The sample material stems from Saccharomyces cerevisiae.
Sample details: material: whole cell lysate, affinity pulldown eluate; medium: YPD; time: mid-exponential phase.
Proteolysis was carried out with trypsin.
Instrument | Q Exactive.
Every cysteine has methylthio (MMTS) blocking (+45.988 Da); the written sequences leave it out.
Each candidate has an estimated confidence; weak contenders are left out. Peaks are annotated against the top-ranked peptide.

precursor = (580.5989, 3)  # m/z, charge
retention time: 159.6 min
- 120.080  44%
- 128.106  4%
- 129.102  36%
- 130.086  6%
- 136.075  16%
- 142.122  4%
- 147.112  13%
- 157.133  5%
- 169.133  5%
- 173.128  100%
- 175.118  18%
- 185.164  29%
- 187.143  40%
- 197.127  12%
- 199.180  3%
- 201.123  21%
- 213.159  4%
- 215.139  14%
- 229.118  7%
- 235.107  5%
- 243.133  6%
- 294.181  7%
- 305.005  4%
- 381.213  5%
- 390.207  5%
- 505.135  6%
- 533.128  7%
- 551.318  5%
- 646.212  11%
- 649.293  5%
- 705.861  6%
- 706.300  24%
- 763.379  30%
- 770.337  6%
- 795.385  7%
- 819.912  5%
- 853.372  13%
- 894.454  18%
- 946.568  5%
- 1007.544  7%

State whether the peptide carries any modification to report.
Modifications to report: none.

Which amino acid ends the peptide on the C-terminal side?
Lysine, K.

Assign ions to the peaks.
147.11 y1 +K
294.18 y2 +F
381.21 y3 +S
551.32 y5 +GL
795.39 y7 +ED
894.45 y8 +V
1007.54 y9 +L
770.34 y13^2+
201.12 b2 +SI
129.10 y1-H2O
130.09 y1-NH3
173.13 a2
185.16 int. LV-CO
213.16 int. LV
229.12 int. ID
235.11 int. SF
533.13 int. DMCH
120.08 immonium F

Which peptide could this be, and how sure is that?
SIDMCHLVEDGLSFK
Confidence: confident
Could also be: nothing close

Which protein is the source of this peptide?
Nitrogen permease reactivator protein (NPR1, P22211), residues 744 to 758.

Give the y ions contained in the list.
y1, y2, y3, y5, y7, y8, y9 and y13.

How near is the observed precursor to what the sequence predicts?
By calculation the m/z is 580.5982, which means an error of +1.2 ppm.